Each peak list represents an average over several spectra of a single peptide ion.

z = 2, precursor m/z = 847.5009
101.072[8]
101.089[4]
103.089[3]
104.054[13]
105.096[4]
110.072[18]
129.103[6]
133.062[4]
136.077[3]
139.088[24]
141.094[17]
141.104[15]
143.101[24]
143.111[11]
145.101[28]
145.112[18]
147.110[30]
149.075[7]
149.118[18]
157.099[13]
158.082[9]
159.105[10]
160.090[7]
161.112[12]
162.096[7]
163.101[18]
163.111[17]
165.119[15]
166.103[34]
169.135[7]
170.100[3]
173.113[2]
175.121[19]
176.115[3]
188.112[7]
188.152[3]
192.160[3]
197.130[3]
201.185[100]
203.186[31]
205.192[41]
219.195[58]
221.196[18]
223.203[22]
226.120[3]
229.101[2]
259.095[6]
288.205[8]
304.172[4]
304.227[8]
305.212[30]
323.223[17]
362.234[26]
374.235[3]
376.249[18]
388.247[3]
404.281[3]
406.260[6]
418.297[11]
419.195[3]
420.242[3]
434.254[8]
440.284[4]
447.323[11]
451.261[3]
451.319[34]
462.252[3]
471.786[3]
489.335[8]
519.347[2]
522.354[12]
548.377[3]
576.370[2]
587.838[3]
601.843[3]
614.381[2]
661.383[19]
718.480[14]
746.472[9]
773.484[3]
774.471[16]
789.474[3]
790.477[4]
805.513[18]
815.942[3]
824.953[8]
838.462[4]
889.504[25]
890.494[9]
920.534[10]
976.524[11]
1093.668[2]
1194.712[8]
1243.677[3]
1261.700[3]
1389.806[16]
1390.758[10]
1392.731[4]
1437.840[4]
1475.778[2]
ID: [+304.2054]-GLEGIN[+0.9840]SPVAK[+304.2054] (0.99)
PTMs: an iTRAQ 8-plex tag on the N-terminus, deamidation on N6 and an iTRAQ 8-plex tag on K11
Theoretical neutral mass: 1692.9872 Da
Matched intensity: 21%
Protein: Aspartate--tRNA ligase (aspS, P21889)
Residues: 360-370
Taxon: Escherichia coli
Order taken from the database: L2-G4, P8-V9
Peak labels: 451.319 = y1, 522.354 = y2, 718.480 = y4, 805.513 = y5, 920.534 = y6, 362.234 = b1, 661.383 = b4, 774.471 = b5, 889.504 = b6, 976.524 = b7, 1243.677 = b10, 601.843 = y9-17^2, 447.323 = a2, 576.370 = a3, 746.472 = a5, 305.212 = intact tag, 890.494 = b6 13C

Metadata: Sample origin: Escherichia coli. Fragmentation method: HCD.